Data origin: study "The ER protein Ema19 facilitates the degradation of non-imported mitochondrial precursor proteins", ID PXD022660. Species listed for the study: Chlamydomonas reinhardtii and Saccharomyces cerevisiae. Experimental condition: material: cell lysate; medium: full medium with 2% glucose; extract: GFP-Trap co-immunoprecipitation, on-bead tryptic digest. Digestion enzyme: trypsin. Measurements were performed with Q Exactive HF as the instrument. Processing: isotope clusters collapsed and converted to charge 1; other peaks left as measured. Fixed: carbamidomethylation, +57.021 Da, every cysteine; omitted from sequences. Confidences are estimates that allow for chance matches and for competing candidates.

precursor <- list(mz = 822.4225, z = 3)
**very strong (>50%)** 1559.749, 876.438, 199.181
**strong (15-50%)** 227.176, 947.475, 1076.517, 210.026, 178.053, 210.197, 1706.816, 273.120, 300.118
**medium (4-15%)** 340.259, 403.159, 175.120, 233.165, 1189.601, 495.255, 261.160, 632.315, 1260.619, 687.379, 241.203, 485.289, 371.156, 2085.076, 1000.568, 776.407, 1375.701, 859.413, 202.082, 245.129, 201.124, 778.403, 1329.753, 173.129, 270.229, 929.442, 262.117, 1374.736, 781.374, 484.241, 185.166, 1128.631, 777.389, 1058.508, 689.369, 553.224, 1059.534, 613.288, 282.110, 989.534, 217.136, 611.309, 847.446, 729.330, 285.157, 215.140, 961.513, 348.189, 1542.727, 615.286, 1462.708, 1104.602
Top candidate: LILFNSAFPSDAIEAPFHFSNK
Reliability: very high
Other possibilities: n/a
Modified residues: none
Calculated mass: 2464.2427 Da
Mass error: +1.2 ppm
Intensity explained: 63%
Cleavages seen: 12 of 21
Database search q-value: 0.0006
Protein: Midasin (MDN1, Q12019)
Protein positions: 17-38
Observed mass: 2464.246 Da
Residues whose order the peaks leave open: F4-A7, S10-A12, P16-F17, S20-K22
Interpreted peaks: y3 (348.189), y4 (495.255), y5 (632.315), y7 (876.438), y8 (947.475), y9 (1076.517), y10 (1189.601), y13 (1462.708), y14 (1559.749), y15 (1706.816), b2 (227.176), b3 (340.259), b19 2+ (1059.534), y5-NH3 (615.286), y7-NH3 (859.413), y9-H2O (1058.508), y14-NH3 (1542.727), a2 (199.181), int. NS (202.082), int. FP-CO (217.136), int. LF-CO (233.165), int. FP (245.129), int. LF (261.160), int. FN (262.117), int. NSA (273.120), int. PSD-H2O (282.110), int. PSD (300.118), int. PSDA (371.156), int. PSDAI (484.241)